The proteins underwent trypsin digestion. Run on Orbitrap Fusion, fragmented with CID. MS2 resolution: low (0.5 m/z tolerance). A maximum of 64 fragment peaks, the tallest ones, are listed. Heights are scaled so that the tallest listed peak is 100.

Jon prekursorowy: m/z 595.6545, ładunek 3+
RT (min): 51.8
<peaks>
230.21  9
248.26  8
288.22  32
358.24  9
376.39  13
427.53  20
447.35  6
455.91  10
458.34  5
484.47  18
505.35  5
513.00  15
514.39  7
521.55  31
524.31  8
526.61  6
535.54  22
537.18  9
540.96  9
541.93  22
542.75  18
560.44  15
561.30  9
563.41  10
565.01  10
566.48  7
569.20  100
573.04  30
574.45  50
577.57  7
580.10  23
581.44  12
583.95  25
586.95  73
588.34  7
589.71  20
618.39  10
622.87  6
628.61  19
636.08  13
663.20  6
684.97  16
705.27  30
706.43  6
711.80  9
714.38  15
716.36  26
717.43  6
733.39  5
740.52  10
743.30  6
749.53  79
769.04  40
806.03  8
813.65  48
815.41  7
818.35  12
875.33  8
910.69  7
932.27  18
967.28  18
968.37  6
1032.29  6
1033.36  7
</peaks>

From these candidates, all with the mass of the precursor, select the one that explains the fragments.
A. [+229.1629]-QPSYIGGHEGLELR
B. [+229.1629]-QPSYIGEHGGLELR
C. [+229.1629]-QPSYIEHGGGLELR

(A)

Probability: 0.99
Assigned peaks:
288.22 → y2
358.24 → b1
427.53 → y7++
455.91 → y8++
484.47 → y9++
535.54 → b8++
540.96 → y10++
569.20 → y5-H2O
586.95 → y5
589.71 → precursor-H2O+++
628.61 → b10++
684.97 → b11++
705.27 → b4
706.43 → b4 M+1
714.38 → y13++
716.36 → y6
717.43 → y6 M+1
749.53 → b12++
806.03 → b13++
818.35 → b5
875.33 → b6
932.27 → b7
967.28 → y9
968.37 → y9 M+1